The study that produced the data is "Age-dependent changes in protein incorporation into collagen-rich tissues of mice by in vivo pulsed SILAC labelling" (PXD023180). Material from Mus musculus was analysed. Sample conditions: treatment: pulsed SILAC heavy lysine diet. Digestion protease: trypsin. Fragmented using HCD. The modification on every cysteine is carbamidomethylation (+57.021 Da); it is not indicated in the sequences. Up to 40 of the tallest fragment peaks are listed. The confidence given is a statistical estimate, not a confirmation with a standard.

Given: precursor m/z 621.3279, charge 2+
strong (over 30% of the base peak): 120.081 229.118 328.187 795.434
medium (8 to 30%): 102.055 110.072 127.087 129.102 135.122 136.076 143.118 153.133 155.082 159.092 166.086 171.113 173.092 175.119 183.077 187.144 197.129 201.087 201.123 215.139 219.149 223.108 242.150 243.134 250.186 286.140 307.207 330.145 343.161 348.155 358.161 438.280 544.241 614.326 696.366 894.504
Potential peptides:
#1 EAFVVEEWVK[+6.0201], 0.99
PTMs: a heavy SILAC label on K10; Chemical formula: C53[13C]6H86N12O17; Calculated monoisotopic mass: 1240.6435 Da; Error: -1.8 ppm; Bond coverage: 6 of 9; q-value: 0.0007; Protein's organism: Mus musculus; Observed mass: 1240.641 Da
Peak identities: 102.055 is a1, 120.081 is immonium F, 135.122 is y1-H2O, 153.133 is y1, 159.092 is immonium W, 173.092 is a2, 183.077 is b2-H2O, 201.087 is b2, 201.123 is int(VE-CO), 229.118 is int(VE), 328.187 is int(VVE), 330.145 is b3-H2O, 348.155 is b3, 358.161 is int(VEE), 438.280 is y3, 544.241 is int(VEEW), 696.366 is y5, 795.434 is y6, 894.504 is y7